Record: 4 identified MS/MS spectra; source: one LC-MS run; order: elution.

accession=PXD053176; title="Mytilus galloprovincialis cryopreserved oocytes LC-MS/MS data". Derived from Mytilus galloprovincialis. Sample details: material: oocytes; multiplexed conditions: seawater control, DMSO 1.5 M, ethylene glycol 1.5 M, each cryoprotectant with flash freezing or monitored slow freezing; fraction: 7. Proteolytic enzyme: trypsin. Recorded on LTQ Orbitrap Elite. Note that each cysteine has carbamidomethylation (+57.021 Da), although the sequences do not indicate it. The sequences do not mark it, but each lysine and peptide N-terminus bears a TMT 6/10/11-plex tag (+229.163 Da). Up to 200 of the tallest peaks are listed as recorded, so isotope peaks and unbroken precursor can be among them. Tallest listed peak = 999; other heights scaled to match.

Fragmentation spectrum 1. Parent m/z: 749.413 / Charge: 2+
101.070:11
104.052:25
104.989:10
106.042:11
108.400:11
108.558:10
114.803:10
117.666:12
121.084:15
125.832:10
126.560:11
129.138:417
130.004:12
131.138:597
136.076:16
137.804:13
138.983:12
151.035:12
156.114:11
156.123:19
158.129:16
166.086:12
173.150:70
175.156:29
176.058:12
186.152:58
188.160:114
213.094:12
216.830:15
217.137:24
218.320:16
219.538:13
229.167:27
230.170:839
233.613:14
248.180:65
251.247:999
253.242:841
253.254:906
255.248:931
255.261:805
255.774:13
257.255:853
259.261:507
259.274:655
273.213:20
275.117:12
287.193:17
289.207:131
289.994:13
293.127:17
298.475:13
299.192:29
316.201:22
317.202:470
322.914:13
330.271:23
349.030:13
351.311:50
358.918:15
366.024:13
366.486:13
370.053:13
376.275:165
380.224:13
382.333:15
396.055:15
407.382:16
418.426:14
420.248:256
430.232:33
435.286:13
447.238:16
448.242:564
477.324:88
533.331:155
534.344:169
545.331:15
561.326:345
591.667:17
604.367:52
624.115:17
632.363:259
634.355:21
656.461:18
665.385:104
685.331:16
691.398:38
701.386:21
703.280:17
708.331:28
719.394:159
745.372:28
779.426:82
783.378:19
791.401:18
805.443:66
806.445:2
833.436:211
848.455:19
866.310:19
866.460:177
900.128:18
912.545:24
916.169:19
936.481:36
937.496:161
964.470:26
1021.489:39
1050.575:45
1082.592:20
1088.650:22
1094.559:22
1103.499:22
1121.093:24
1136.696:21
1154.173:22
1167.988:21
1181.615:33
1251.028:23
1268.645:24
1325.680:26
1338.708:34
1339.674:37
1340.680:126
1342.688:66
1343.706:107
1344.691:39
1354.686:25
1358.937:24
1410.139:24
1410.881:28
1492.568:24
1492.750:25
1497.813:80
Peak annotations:
376.28  y1 +K
477.32  y2 +T
534.34  y3 +G
665.39  y4 +M
779.43  y5 +N
866.46  y6 +S
937.50  y7 +A
1050.58  y8 +I
1181.62  y9 +M
317.20  b1 +S
448.24  b2 +M
561.33  b3 +I
632.36  b4 +A
719.39  b5 +S
833.44  b6 +N
964.47  b7 +M
1021.49  b8 +G
848.46  y6-H2O
430.23  b2-H2O
701.39  b5-H2O
289.21  a1
420.25  a2
533.33  a3
604.37  a4
691.40  a5
805.44  a6
936.48  a7
1497.81  precursor
104.05  immonium M
230.17  whole tag
129.14  tag reporter
131.14  tag reporter
806.45  a6 isotope
Best candidate: SMIASNMGTK [99%]
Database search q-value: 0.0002

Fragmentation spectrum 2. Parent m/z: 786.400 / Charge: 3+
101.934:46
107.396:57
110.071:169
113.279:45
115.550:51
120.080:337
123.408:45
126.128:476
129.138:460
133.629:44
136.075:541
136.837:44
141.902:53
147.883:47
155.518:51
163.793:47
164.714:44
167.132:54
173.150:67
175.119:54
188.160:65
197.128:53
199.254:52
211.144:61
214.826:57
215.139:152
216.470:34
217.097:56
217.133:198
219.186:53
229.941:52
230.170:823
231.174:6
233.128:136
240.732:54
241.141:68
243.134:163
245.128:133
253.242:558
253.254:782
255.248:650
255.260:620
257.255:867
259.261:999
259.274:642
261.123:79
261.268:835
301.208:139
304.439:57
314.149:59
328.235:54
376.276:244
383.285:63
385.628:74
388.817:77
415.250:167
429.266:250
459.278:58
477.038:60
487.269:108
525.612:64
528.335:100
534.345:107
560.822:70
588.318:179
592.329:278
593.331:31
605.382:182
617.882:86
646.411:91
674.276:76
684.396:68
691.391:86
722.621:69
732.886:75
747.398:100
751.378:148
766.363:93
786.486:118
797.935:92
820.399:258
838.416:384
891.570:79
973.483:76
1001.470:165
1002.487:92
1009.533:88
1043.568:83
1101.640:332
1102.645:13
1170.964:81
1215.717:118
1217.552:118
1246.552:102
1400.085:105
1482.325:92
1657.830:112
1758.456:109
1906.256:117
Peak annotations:
376.28  y1 +K
534.35  y3 +GT
605.38  y4 +A
1009.53  y7 +PFC
487.27  b2 +QE
588.32  b3 +T
751.38  b4 +Y
838.42  b5 +S
1001.47  b6 +Y
747.40  y5-H2O
820.40  b5-H2O
459.28  a2
973.48  a6
120.08  immonium F
136.08  immonium Y
230.17  whole tag
126.13  tag reporter
129.14  tag reporter
231.17  whole tag isotope
Best candidate: QETYSYFSLPFCAGTK [99%]
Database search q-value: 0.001

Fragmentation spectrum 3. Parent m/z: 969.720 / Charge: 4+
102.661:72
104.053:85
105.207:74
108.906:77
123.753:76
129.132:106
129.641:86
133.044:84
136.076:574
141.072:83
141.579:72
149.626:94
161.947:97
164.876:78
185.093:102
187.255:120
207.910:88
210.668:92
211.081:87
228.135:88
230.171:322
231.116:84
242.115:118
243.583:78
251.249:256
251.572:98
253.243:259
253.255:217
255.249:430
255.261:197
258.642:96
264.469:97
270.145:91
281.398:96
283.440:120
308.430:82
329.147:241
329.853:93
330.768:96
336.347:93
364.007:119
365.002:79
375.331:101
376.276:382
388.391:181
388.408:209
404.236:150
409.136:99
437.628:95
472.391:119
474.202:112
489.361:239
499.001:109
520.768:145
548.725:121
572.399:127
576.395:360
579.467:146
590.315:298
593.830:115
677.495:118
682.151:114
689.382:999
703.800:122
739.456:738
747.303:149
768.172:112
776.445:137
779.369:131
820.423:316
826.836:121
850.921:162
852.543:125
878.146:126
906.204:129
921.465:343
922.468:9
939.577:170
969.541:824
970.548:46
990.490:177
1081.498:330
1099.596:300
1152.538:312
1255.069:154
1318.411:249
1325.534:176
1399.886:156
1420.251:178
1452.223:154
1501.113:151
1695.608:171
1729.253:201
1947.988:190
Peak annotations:
376.28  y1 +K
489.36  y2 +L
576.40  y3 +S
739.46  y4 +Y
852.54  y5 +I
939.58  y6 +S
1099.60  y7 +C
404.24  b2 +SS
590.32  b3 +W
689.38  b4 +V
820.42  b5 +M
921.47  b6 +T
1081.50  b7 +C
1152.54  b8 +A
228.14  int(GGL)
242.12  int(PSG)
329.15  int(PSGS)
104.05  immonium M
133.04  immonium C(cam)
136.08  immonium Y
230.17  whole tag
129.13  tag reporter
922.47  b6 isotope
Best candidate: SSWVMTCAYAPSGSYVACGGLDNICSIYSLK [90%]
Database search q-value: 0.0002

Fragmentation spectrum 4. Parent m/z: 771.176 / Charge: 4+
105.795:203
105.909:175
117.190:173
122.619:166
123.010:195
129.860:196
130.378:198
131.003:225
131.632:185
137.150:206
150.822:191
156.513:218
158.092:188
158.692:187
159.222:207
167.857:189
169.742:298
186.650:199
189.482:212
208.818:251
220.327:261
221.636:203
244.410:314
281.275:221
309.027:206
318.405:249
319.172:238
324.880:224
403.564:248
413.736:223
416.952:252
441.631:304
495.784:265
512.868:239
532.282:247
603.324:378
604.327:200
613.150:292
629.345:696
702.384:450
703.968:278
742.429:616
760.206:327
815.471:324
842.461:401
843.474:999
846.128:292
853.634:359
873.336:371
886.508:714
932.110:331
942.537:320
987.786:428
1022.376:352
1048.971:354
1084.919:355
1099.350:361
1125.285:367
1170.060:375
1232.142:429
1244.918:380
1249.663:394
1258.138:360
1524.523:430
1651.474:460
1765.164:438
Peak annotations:
319.17  y3 +GSR
603.32  y6 +VNA
702.38  y7 +V
815.47  y8 +L
886.51  y9 +A
629.35  b4
742.43  b5 +L
843.47  b6 +T
942.54  b7 +V
158.09  y1-NH3
604.33  y6 isotope
Best candidate: LDNGLTVASLENNSPISQIALVVNAGSR [90%]
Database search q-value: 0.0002